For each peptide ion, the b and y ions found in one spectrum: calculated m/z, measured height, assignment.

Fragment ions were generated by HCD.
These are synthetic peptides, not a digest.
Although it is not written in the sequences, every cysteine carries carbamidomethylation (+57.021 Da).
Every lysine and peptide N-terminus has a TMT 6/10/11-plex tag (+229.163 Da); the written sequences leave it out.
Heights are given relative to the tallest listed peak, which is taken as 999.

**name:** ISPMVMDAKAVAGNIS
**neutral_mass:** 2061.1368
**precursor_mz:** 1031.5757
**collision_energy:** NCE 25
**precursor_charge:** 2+
m/z:343.254 | RelativeIntensity:320 | annotation:b1
m/z:430.286 | RelativeIntensity:290 | annotation:b2
m/z:461.235 | RelativeIntensity:40 | annotation:y5
m/z:631.341 | RelativeIntensity:30 | annotation:y7
m/z:658.380 | RelativeIntensity:30 | annotation:b4
m/z:716.409 | RelativeIntensity:90 | annotation:b9++
m/z:751.927 | RelativeIntensity:90 | annotation:b10++
m/z:757.448 | RelativeIntensity:100 | annotation:b5
m/z:801.462 | RelativeIntensity:500 | annotation:b11++
m/z:836.980 | RelativeIntensity:370 | annotation:b12++
m/z:865.491 | RelativeIntensity:120 | annotation:b13++
m/z:922.512 | RelativeIntensity:380 | annotation:b14++
m/z:979.054 | RelativeIntensity:999 | annotation:b15++
m/z:988.599 | RelativeIntensity:40 | annotation:y8
m/z:1003.515 | RelativeIntensity:390 | annotation:b7
m/z:1059.636 | RelativeIntensity:320 | annotation:y9
m/z:1174.663 | RelativeIntensity:30 | annotation:y10
m/z:1305.703 | RelativeIntensity:40 | annotation:y11
m/z:1719.897 | RelativeIntensity:30 | annotation:y15
END

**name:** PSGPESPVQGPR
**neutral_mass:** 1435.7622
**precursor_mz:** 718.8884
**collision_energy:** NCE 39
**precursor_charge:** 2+
m/z:175.119 | RelativeIntensity:300 | annotation:y1
m/z:272.172 | RelativeIntensity:230 | annotation:y2
m/z:327.223 | RelativeIntensity:80 | annotation:b1
m/z:329.193 | RelativeIntensity:410 | annotation:y3
m/z:414.255 | RelativeIntensity:719 | annotation:b2
m/z:457.252 | RelativeIntensity:180 | annotation:y4
m/z:471.276 | RelativeIntensity:659 | annotation:b3
m/z:483.754 | RelativeIntensity:10 | annotation:y9++
m/z:556.320 | RelativeIntensity:20 | annotation:y5
m/z:568.329 | RelativeIntensity:40 | annotation:b4
m/z:653.373 | RelativeIntensity:420 | annotation:y6
m/z:697.372 | RelativeIntensity:729 | annotation:b5
m/z:740.405 | RelativeIntensity:999 | annotation:y7
m/z:784.404 | RelativeIntensity:809 | annotation:b6
m/z:869.448 | RelativeIntensity:50 | annotation:y8
m/z:881.457 | RelativeIntensity:70 | annotation:b7
m/z:966.500 | RelativeIntensity:410 | annotation:y9
m/z:980.525 | RelativeIntensity:380 | annotation:b8
m/z:1023.522 | RelativeIntensity:430 | annotation:y10
m/z:1108.584 | RelativeIntensity:250 | annotation:b9
m/z:1110.554 | RelativeIntensity:330 | annotation:y11
m/z:1165.605 | RelativeIntensity:130 | annotation:b10
END

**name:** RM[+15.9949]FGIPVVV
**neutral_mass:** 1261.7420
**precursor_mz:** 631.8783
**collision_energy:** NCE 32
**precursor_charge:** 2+
m/z:118.086 | RelativeIntensity:30 | annotation:y1
m/z:217.155 | RelativeIntensity:350 | annotation:y2
m/z:369.202 | RelativeIntensity:30 | annotation:b4++
m/z:386.271 | RelativeIntensity:20 | annotation:b1
m/z:413.276 | RelativeIntensity:240 | annotation:y4
m/z:425.744 | RelativeIntensity:230 | annotation:b5++
m/z:474.270 | RelativeIntensity:380 | annotation:b6++
m/z:523.805 | RelativeIntensity:999 | annotation:b7++
m/z:573.339 | RelativeIntensity:689 | annotation:b8++
m/z:737.397 | RelativeIntensity:20 | annotation:b4
m/z:850.481 | RelativeIntensity:240 | annotation:b5
m/z:1046.602 | RelativeIntensity:120 | annotation:b7
m/z:1145.670 | RelativeIntensity:10 | annotation:b8
END

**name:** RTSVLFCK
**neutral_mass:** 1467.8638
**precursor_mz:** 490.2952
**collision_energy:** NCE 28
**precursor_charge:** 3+
m/z:193.639 | RelativeIntensity:30 | annotation:b1++
m/z:244.163 | RelativeIntensity:30 | annotation:b2++
m/z:268.657 | RelativeIntensity:110 | annotation:y2++
m/z:287.679 | RelativeIntensity:150 | annotation:b3++
m/z:337.213 | RelativeIntensity:180 | annotation:b4++
m/z:342.191 | RelativeIntensity:130 | annotation:y3++
m/z:376.276 | RelativeIntensity:490 | annotation:y1
m/z:386.271 | RelativeIntensity:30 | annotation:b1
m/z:393.755 | RelativeIntensity:400 | annotation:b5++
m/z:467.290 | RelativeIntensity:220 | annotation:b6++
m/z:536.306 | RelativeIntensity:999 | annotation:y2
m/z:547.305 | RelativeIntensity:60 | annotation:b7++
m/z:574.351 | RelativeIntensity:50 | annotation:b3
m/z:673.419 | RelativeIntensity:170 | annotation:b4
m/z:683.375 | RelativeIntensity:709 | annotation:y3
m/z:786.503 | RelativeIntensity:190 | annotation:b5
m/z:796.459 | RelativeIntensity:180 | annotation:y4
m/z:895.527 | RelativeIntensity:30 | annotation:y5
m/z:933.572 | RelativeIntensity:80 | annotation:b6
m/z:982.559 | RelativeIntensity:40 | annotation:y6
END

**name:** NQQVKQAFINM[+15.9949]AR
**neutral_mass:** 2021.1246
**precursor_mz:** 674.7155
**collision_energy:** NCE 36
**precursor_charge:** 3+
m/z:175.119 | RelativeIntensity:707 | annotation:y1
m/z:246.156 | RelativeIntensity:244 | annotation:y2
m/z:344.213 | RelativeIntensity:317 | annotation:b1
m/z:472.272 | RelativeIntensity:244 | annotation:b2
m/z:507.234 | RelativeIntensity:49 | annotation:y4
m/z:528.832 | RelativeIntensity:560 | annotation:b5++
m/z:592.861 | RelativeIntensity:560 | annotation:b6++
m/z:600.330 | RelativeIntensity:390 | annotation:b3
m/z:628.380 | RelativeIntensity:828 | annotation:b7++
m/z:662.374 | RelativeIntensity:73 | annotation:y9++
m/z:699.399 | RelativeIntensity:244 | annotation:b4
m/z:701.914 | RelativeIntensity:999 | annotation:b8++
m/z:711.908 | RelativeIntensity:73 | annotation:y10++
m/z:758.456 | RelativeIntensity:609 | annotation:b9++
m/z:767.387 | RelativeIntensity:49 | annotation:y6
m/z:775.937 | RelativeIntensity:49 | annotation:y11++
m/z:815.477 | RelativeIntensity:707 | annotation:b10++
m/z:838.424 | RelativeIntensity:49 | annotation:y7
m/z:839.967 | RelativeIntensity:49 | annotation:y12++
m/z:888.995 | RelativeIntensity:73 | annotation:b11++
m/z:924.514 | RelativeIntensity:122 | annotation:b12++
m/z:966.483 | RelativeIntensity:73 | annotation:y8
m/z:1323.740 | RelativeIntensity:24 | annotation:y9
m/z:1402.821 | RelativeIntensity:24 | annotation:b8
END

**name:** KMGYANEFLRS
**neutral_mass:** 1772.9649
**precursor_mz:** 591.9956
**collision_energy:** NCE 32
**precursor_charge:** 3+
m/z:106.050 | RelativeIntensity:30 | annotation:y1
m/z:262.151 | RelativeIntensity:40 | annotation:y2
m/z:294.218 | RelativeIntensity:190 | annotation:b1++
m/z:359.738 | RelativeIntensity:110 | annotation:b2++
m/z:375.235 | RelativeIntensity:30 | annotation:y3
m/z:388.249 | RelativeIntensity:160 | annotation:b3++
m/z:469.780 | RelativeIntensity:210 | annotation:b4++
m/z:505.299 | RelativeIntensity:210 | annotation:b5++
m/z:522.303 | RelativeIntensity:210 | annotation:y4
m/z:562.320 | RelativeIntensity:380 | annotation:b6++
m/z:587.428 | RelativeIntensity:20 | annotation:b1
m/z:626.842 | RelativeIntensity:999 | annotation:b7++
m/z:651.346 | RelativeIntensity:40 | annotation:y5
m/z:700.376 | RelativeIntensity:400 | annotation:b8++
m/z:756.918 | RelativeIntensity:130 | annotation:b9++
m/z:765.389 | RelativeIntensity:190 | annotation:y6
m/z:836.426 | RelativeIntensity:100 | annotation:y7
m/z:999.489 | RelativeIntensity:40 | annotation:y8
m/z:1056.511 | RelativeIntensity:90 | annotation:y9
m/z:1187.551 | RelativeIntensity:80 | annotation:y10
END

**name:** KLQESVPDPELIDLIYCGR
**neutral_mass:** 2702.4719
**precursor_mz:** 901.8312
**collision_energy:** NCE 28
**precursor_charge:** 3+
m/z:175.119 | RelativeIntensity:10 | annotation:y1
m/z:392.171 | RelativeIntensity:20 | annotation:y3
m/z:414.789 | RelativeIntensity:40 | annotation:b3++
m/z:479.310 | RelativeIntensity:90 | annotation:b4++
m/z:522.826 | RelativeIntensity:210 | annotation:b5++
m/z:555.234 | RelativeIntensity:80 | annotation:y4
m/z:572.361 | RelativeIntensity:999 | annotation:b6++
m/z:620.887 | RelativeIntensity:30 | annotation:b7++
m/z:668.318 | RelativeIntensity:30 | annotation:y5
m/z:674.850 | RelativeIntensity:110 | annotation:y11++
m/z:678.400 | RelativeIntensity:859 | annotation:b8++
m/z:780.890 | RelativeIntensity:190 | annotation:y13++
m/z:781.403 | RelativeIntensity:360 | annotation:y6
m/z:791.448 | RelativeIntensity:90 | annotation:b10++
m/z:847.990 | RelativeIntensity:70 | annotation:b11++
m/z:904.532 | RelativeIntensity:50 | annotation:b12++
m/z:962.046 | RelativeIntensity:90 | annotation:b13++
m/z:1009.514 | RelativeIntensity:80 | annotation:y8
m/z:1018.588 | RelativeIntensity:20 | annotation:b14++
m/z:1044.645 | RelativeIntensity:30 | annotation:b5
m/z:1122.598 | RelativeIntensity:50 | annotation:y9
m/z:1143.714 | RelativeIntensity:210 | annotation:b6
m/z:1348.693 | RelativeIntensity:250 | annotation:y11
m/z:1355.793 | RelativeIntensity:50 | annotation:b8
m/z:1560.773 | RelativeIntensity:140 | annotation:y13
END

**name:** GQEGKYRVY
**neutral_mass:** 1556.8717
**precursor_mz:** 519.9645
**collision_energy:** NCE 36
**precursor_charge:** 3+
m/z:182.081 | RelativeIntensity:200 | annotation:y1
m/z:281.150 | RelativeIntensity:90 | annotation:y2
m/z:287.192 | RelativeIntensity:90 | annotation:b1
m/z:415.250 | RelativeIntensity:240 | annotation:b2
m/z:437.251 | RelativeIntensity:50 | annotation:y3
m/z:479.290 | RelativeIntensity:100 | annotation:y5++
m/z:479.790 | RelativeIntensity:999 | annotation:b5++
m/z:507.800 | RelativeIntensity:589 | annotation:y6++
m/z:544.293 | RelativeIntensity:300 | annotation:b3
m/z:561.321 | RelativeIntensity:529 | annotation:b6++
m/z:572.322 | RelativeIntensity:90 | annotation:y7++
m/z:600.314 | RelativeIntensity:80 | annotation:y4
m/z:601.314 | RelativeIntensity:70 | annotation:b4
m/z:636.351 | RelativeIntensity:90 | annotation:y8++
m/z:1014.593 | RelativeIntensity:30 | annotation:y6
m/z:1143.636 | RelativeIntensity:20 | annotation:y7
END

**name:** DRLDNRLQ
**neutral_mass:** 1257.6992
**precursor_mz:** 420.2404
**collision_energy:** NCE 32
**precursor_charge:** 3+
m/z:147.076 | RelativeIntensity:200 | annotation:y1
m/z:251.153 | RelativeIntensity:190 | annotation:b2++
m/z:260.160 | RelativeIntensity:130 | annotation:y2
m/z:307.695 | RelativeIntensity:50 | annotation:b3++
m/z:345.197 | RelativeIntensity:180 | annotation:b1
m/z:365.208 | RelativeIntensity:999 | annotation:b4++
m/z:416.262 | RelativeIntensity:60 | annotation:y3
m/z:422.230 | RelativeIntensity:130 | annotation:b5++
m/z:457.762 | RelativeIntensity:230 | annotation:y7++
m/z:530.305 | RelativeIntensity:599 | annotation:y4
m/z:556.822 | RelativeIntensity:50 | annotation:b7++
m/z:645.331 | RelativeIntensity:200 | annotation:y5
m/z:758.416 | RelativeIntensity:110 | annotation:y6
END

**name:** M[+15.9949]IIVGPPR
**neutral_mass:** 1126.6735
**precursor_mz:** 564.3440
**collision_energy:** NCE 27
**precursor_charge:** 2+
m/z:175.119 | RelativeIntensity:636 | annotation:y1
m/z:272.172 | RelativeIntensity:136 | annotation:y2
m/z:369.224 | RelativeIntensity:340 | annotation:y3
m/z:377.206 | RelativeIntensity:760 | annotation:b1
m/z:426.246 | RelativeIntensity:693 | annotation:y4
m/z:490.290 | RelativeIntensity:636 | annotation:b2
m/z:525.314 | RelativeIntensity:760 | annotation:y5
m/z:603.374 | RelativeIntensity:715 | annotation:b3
m/z:638.398 | RelativeIntensity:772 | annotation:y6
m/z:702.442 | RelativeIntensity:783 | annotation:b4
m/z:751.482 | RelativeIntensity:999 | annotation:y7
m/z:759.464 | RelativeIntensity:999 | annotation:b5
END

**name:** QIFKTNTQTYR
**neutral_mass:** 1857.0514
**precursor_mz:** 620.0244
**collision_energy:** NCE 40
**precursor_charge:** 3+
m/z:120.081 | RelativeIntensity:110 | annotation:immonium F
m/z:175.119 | RelativeIntensity:999 | annotation:y1
m/z:338.182 | RelativeIntensity:110 | annotation:y2
m/z:358.229 | RelativeIntensity:669 | annotation:b1
m/z:439.230 | RelativeIntensity:80 | annotation:y3
m/z:471.313 | RelativeIntensity:300 | annotation:b2
m/z:488.323 | RelativeIntensity:190 | annotation:b4++
m/z:538.847 | RelativeIntensity:90 | annotation:b5++
m/z:567.289 | RelativeIntensity:70 | annotation:y4
m/z:595.869 | RelativeIntensity:260 | annotation:b6++
m/z:618.381 | RelativeIntensity:130 | annotation:b3
m/z:620.846 | RelativeIntensity:120 | annotation:y8++
m/z:646.392 | RelativeIntensity:140 | annotation:b7++
m/z:668.336 | RelativeIntensity:100 | annotation:y5
m/z:694.380 | RelativeIntensity:140 | annotation:y9++
m/z:710.422 | RelativeIntensity:210 | annotation:b8++
m/z:750.922 | RelativeIntensity:170 | annotation:y10++
m/z:760.945 | RelativeIntensity:60 | annotation:b9++
m/z:782.379 | RelativeIntensity:90 | annotation:y6
m/z:842.477 | RelativeIntensity:180 | annotation:b10++
m/z:883.427 | RelativeIntensity:200 | annotation:y7
END